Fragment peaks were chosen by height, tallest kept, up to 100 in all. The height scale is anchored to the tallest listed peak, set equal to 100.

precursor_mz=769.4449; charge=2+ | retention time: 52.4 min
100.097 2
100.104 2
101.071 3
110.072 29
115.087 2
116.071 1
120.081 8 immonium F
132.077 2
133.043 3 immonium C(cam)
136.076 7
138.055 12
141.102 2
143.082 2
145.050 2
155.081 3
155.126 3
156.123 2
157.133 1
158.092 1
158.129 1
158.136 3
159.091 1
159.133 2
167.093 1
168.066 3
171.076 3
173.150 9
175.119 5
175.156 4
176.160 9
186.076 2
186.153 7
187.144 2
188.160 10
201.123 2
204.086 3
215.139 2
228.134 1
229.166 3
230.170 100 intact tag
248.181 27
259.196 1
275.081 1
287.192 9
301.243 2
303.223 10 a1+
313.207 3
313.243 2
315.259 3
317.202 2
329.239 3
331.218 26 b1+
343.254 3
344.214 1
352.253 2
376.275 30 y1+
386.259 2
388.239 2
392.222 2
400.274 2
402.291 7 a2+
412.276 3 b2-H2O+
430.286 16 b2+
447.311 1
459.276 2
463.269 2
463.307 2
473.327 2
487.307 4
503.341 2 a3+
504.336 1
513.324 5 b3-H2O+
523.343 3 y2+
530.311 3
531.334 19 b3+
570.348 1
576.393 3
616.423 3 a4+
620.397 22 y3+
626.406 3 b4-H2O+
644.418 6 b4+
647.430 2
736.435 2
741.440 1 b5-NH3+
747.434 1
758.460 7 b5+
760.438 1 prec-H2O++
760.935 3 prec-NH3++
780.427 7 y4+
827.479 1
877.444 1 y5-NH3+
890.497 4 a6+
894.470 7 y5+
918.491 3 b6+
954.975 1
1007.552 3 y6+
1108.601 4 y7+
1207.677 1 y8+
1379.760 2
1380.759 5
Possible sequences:
1. (+229.16)-TVTINC(+57.02)PFK(+229.16), 99%
Formula: C64[13C]8H118N14[15N]2O18S; Calculated mass: 1536.8740 Da; Bonds covered: 8 of 8; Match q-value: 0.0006; Species: Homo sapiens; Precursor neutral mass: 1536.875 Da; Residues the ladder does not order: none

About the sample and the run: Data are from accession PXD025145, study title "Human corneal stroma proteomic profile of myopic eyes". The sample originates from Homo sapiens. Sample details: run type: fraction series; material: corneal stroma tissue (surgical lenticule); clinical group: myopia; tmt channels: low myopia (3 pools) and high myopia (3 pools); fraction: fraction 14. The peptides result from digestion with trypsin. Instrument used: Q Exactive. Fragmentation used: HCD.